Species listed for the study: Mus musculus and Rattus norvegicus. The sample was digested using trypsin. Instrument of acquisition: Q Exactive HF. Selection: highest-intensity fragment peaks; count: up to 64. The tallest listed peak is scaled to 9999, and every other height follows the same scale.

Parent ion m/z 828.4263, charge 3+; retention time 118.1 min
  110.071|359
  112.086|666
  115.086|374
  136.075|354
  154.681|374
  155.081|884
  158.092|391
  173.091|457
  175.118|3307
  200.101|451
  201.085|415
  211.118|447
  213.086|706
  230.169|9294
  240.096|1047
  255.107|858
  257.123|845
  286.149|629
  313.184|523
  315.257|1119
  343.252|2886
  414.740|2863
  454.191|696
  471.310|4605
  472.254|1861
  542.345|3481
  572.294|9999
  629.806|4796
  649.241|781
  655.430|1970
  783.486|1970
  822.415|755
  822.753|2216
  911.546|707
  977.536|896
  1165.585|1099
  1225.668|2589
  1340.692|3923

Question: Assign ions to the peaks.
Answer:
175.118  y1 +R
414.740  y7++
472.254  y8++ +D
572.294  y10++ +AE
629.806  y11++ +D
343.252  b1 +[TMT6plex]-I
471.310  b2 +Q
542.345  b3 +A
655.430  b4 +L
783.486  b5 +Q
911.546  b6 +Q
1225.668  b9 +QAD
1340.692  b10 +D
158.092  y1-NH3
286.149  y2-NH3
315.257  a1
822.415  p-H2O+++
822.753  p-NH3+++
173.091  internal-AE-CO
200.101  internal-QA
201.085  internal-AE
257.123  internal-QQ
313.184  internal-QAL
112.086  Imm-R-NH3
230.169  intact tag

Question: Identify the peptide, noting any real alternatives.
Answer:
1) [TMT6plex]-IQALQQQADDAEDRAQGLQR | secure

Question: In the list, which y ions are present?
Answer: y1, y7, y8, y10 and y11.

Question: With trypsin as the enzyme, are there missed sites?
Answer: missed=1; after R14.